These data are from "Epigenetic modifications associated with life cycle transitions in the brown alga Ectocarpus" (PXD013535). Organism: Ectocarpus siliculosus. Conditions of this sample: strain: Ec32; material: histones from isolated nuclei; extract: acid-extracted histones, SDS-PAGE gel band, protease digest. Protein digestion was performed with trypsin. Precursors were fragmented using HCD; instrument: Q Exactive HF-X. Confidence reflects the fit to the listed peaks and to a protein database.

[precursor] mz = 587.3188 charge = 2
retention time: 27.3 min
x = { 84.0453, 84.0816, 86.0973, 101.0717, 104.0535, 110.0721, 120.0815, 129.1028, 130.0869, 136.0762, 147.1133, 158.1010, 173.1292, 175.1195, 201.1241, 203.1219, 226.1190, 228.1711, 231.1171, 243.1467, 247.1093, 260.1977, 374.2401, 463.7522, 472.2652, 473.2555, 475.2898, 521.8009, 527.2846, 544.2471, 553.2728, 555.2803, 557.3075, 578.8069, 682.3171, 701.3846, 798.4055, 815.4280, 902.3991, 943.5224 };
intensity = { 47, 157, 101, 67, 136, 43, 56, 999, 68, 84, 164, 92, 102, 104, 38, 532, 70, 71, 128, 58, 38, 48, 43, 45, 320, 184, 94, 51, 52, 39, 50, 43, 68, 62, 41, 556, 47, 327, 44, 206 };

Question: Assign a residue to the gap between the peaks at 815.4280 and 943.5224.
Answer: Taking the difference yields 128.0944, in agreement with lysine (K), residue mass 128.0950.

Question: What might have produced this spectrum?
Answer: MVKNPETNLK
Reliability: almost certain

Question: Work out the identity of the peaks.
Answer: 84.0453 [E-H2O immonium], 84.0816 [K-NH3 immonium], 86.0973 [L/I immonium], 104.0535 [M immonium], 129.1028 [y1-H2O+], 130.0869 [y1-NH3+], 147.1133 [y1+], 203.1219 [a2+], 228.1711 [internal-VK], 231.1171 [b2+], 243.1467 [internal-KN], 260.1977 [y2+], 374.2401 [y3+], 463.7522 [y8-NH3++], 472.2652 [y8++], 473.2555 [b4+], 475.2898 [y4+], 521.8009 [y9++], 555.2803 [internal-PETNL], 578.8069 [precursor-NH3++], 701.3846 [y6+], 798.4055 [y7-NH3+], 815.4280 [y7+], 943.5224 [y8+]

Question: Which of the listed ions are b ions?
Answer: b2 and b4.

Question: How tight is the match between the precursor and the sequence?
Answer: m/z calculated: 587.3184. Resulting error: +0.6 ppm.

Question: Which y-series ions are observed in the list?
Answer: y1, y2, y3, y4, y6, y7, y8 and y9.

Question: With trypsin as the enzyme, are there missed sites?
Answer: Missed cleavage count: 1; located after K3.